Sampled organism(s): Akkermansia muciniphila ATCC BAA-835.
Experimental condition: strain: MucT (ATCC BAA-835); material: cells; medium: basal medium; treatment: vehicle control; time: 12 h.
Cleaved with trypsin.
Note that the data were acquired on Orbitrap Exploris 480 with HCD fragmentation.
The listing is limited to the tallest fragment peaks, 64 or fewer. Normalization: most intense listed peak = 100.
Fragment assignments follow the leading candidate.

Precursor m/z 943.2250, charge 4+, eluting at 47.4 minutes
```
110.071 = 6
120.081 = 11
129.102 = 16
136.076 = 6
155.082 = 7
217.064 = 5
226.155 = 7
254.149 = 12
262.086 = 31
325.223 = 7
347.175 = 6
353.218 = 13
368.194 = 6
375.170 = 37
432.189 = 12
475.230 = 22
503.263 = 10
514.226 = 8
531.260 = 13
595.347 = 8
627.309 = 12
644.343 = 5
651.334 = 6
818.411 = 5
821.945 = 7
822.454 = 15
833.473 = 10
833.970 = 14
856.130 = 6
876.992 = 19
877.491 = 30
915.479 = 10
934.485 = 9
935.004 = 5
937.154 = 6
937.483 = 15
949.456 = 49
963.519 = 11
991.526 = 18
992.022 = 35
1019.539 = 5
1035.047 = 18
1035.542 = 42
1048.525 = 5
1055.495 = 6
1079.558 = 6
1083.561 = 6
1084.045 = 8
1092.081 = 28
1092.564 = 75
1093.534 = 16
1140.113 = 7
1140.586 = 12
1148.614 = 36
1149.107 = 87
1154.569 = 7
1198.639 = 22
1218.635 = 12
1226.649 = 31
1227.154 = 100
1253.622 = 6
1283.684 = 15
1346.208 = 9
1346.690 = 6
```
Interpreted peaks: 949.456 [y10]; 475.230 [y10 2+]; 129.102 [y1-H2O]; 120.081 [imm(F)]; 595.347 [b6]; 651.334 [y14 2+]; 1048.525 [y11]
Assignment: ELPGVVPFTSDGPNDWMIKNGTLPGVVPAMNFGGGAK (0.60)
Measured neutral mass: 3768.871 Da